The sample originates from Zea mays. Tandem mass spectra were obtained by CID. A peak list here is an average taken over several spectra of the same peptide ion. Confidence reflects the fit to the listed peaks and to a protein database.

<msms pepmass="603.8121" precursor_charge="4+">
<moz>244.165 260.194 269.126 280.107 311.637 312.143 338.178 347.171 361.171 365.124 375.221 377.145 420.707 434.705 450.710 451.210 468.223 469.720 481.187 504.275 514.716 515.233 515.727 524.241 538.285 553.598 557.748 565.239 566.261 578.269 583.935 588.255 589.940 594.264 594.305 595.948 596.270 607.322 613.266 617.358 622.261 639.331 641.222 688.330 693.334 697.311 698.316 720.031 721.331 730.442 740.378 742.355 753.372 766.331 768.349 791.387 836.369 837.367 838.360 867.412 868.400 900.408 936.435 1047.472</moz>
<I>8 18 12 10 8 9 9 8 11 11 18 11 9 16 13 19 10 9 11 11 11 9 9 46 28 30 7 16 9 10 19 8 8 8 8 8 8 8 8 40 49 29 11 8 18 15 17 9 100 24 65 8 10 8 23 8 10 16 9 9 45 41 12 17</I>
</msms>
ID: FNDLSTNHNAQLQAQISALQAK [low]
Fragment annotation: b3 377.145, b10(2+) 557.748, b11-NH3(2+) 613.266, y6 617.358, y7 730.442, b13(2+) 742.355